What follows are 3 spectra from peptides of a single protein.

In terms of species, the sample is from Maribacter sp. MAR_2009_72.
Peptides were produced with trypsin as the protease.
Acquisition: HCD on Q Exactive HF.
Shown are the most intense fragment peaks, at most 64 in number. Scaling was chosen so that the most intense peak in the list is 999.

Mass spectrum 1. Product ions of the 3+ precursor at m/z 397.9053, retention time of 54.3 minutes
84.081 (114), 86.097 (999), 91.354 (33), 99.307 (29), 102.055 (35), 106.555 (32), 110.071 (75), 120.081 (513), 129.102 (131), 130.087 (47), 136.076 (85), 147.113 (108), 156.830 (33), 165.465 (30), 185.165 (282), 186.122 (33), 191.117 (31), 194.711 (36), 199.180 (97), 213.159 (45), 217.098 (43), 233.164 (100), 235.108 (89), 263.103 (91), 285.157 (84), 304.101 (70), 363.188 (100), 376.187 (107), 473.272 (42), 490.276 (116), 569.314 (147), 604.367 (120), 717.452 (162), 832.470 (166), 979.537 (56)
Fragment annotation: 147.113 is y1+, 363.188 is y3+, 604.367 is y5+, 717.452 is y6+, 832.470 is y7+, 979.537 is y8+, 490.276 is y8++, 213.159 is b2+, 129.102 is y1-H2O+, 130.087 is y1-NH3+, 473.272 is y4-H2O+, 185.165 is a2+, 235.108 is int FD-CO, 263.103 is int FD, 376.187 is int IFD, 84.081 is K-NH3 immonium, 86.097 is L/I immonium, 102.055 is E immonium, 120.081 is F immonium
Proposed peptide: VIFDILKSEK
Conf.: 0.99

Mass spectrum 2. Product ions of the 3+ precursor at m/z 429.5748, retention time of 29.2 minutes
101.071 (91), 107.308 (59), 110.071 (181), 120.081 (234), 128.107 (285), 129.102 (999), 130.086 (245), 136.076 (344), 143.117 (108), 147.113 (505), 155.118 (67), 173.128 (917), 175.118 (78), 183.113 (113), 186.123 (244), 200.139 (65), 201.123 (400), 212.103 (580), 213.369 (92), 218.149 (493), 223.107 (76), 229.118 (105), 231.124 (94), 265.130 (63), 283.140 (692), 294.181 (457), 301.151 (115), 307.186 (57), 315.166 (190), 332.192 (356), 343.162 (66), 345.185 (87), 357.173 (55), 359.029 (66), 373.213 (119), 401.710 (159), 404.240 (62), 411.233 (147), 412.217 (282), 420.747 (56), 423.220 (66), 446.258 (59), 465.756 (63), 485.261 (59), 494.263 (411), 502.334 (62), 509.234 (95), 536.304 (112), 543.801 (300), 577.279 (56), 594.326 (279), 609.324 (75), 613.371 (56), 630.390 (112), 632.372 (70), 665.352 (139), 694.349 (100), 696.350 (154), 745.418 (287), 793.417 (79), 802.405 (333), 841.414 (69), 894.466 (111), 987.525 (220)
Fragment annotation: 147.113 is y1+, 294.181 is y2+, 423.220 is y3+, 536.304 is y4+, 665.352 is y5+, 802.405 is y6+, 401.710 is y6++, 465.756 is y7++, 987.525 is y8+, 494.263 is y8++, 543.801 is y9++, 594.326 is y10++, 201.123 is b2+, 129.102 is y1-H2O+, 130.086 is y1-NH3+, 485.261 is y8-H2O++, 183.113 is b2-H2O+, 173.128 is a2+, 186.123 is int GK, 509.234 is int HEIE, 110.071 is H immonium, 120.081 is F immonium
Proposed peptide: VTVGKHEIEFK
Conf.: 0.99

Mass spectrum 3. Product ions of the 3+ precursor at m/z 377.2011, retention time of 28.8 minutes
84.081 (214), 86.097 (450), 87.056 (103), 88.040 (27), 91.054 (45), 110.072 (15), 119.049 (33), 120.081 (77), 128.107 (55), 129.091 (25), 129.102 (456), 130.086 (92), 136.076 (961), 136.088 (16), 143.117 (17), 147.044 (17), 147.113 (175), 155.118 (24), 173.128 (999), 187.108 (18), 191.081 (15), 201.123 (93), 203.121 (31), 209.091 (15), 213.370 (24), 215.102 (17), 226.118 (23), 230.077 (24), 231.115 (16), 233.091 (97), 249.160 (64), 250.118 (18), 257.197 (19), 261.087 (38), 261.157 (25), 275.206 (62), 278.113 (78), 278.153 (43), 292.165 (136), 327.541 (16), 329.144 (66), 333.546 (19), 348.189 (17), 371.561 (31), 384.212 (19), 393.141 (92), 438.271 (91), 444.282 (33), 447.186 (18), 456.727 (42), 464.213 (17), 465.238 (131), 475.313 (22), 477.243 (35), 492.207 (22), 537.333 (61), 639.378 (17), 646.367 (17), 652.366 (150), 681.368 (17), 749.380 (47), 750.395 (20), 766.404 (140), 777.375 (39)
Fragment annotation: 147.113 is y1+, 275.206 is y2+, 438.271 is y3+, 537.333 is y4+, 652.366 is y5+, 766.404 is y6+, 465.238 is y7++, 348.189 is y8+++, 201.123 is b2+, 129.102 is y1-H2O+, 130.086 is y1-NH3+, 257.197 is y2-H2O+, 749.380 is y6-NH3+, 456.727 is y7-NH3++, 173.128 is a2+, 187.108 is int DV-CO, 215.102 is int DV, 230.077 is int ND, 250.118 is int YN-CO, 278.113 is int YN, 292.165 is int YK, 329.144 is int NDV, 393.141 is int YND, 492.207 is int YNDV, 84.081 is K-NH3 immonium, 86.097 is L/I immonium, 87.056 is N immonium, 88.040 is D immonium, 136.076 is Y immonium
Proposed peptide: SLYNDVYKK
Conf.: 0.99

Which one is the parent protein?
Lysine--tRNA ligase (lysS, A0ABY0TZG1, Maribacter dokdonensis).

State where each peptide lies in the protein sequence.
SLYNDVYKK (92-100), VTVGKHEIEFK (305-315), VIFDILKSEK (508-517).

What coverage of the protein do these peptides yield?
Sequence coverage is 5% (30 of 563 residues).